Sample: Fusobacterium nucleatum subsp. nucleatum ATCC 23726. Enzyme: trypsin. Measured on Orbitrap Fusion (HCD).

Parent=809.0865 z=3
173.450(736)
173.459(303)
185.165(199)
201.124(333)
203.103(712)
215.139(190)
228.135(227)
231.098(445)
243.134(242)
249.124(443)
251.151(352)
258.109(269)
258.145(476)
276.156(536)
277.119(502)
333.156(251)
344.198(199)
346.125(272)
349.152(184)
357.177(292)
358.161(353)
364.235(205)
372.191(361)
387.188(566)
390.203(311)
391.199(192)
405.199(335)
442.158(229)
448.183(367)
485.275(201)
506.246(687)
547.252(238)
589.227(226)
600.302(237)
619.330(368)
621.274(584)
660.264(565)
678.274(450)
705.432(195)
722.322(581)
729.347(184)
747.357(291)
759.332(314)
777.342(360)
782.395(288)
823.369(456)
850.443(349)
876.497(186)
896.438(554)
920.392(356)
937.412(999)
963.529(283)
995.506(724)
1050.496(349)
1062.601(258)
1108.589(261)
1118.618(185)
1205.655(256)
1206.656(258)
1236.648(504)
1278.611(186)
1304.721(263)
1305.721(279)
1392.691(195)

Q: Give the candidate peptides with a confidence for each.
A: EFILEDISEIGAIVNYITEEK - 99%

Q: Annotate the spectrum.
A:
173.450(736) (n/a)
173.459(303) (n/a)
185.165(199) (n/a)
201.124(333) (n/a)
203.103(712) (y(3)++)
215.139(190) (n/a)
228.135(227) (n/a)
231.098(445) (n/a)
243.134(242) (n/a)
249.124(443) (a(2))
251.151(352) (n/a)
258.109(269) (n/a)
258.145(476) (y(2)-H2O)
276.156(536) (y(2))
277.119(502) (b(2))
333.156(251) (n/a)
344.198(199) (n/a)
346.125(272) (n/a)
349.152(184) (n/a)
357.177(292) (n/a)
358.161(353) (int. LED)
364.235(205) (n/a)
372.191(361) (b(3)-H2O)
387.188(566) (y(3)-H2O)
390.203(311) (b(3))
391.199(192) (int. NYI)
405.199(335) (y(3))
442.158(229) (n/a)
448.183(367) (n/a)
485.275(201) (b(4)-H2O)
506.246(687) (y(4))
547.252(238) (n/a)
589.227(226) (n/a)
600.302(237) (n/a)
619.330(368) (y(5))
621.274(584) (n/a)
660.264(565) (n/a)
678.274(450) (n/a)
705.432(195) (n/a)
722.322(581) (n/a)
729.347(184) (b(6)-H2O)
747.357(291) (b(6))
759.332(314) (n/a)
777.342(360) (n/a)
782.395(288) (y(6))
823.369(456) (n/a)
850.443(349) (n/a)
876.497(186) (n/a)
896.438(554) (y(7))
920.392(356) (n/a)
937.412(999) (n/a)
963.529(283) (n/a)
995.506(724) (y(8))
1050.496(349) (n/a)
1062.601(258) (n/a)
1108.589(261) (y(9))
1118.618(185) (n/a)
1205.655(256) (n/a)
1206.656(258) (n/a)
1236.648(504) (y(11))
1278.611(186) (n/a)
1304.721(263) (n/a)
1305.721(279) (n/a)
1392.691(195) (n/a)
Probably mixed in: TEDGGFAVVSGVQEVIHLIEVLNTTSEEEK [z=4] - b(2) 231.10, b(3) 346.13, y(5) 621.27, b(7) 678.27, y(6) 722.32, b(8) 777.34, y(7) 823.37, y(8) 937.41, y(9) 1050.50, y(11) 1278.61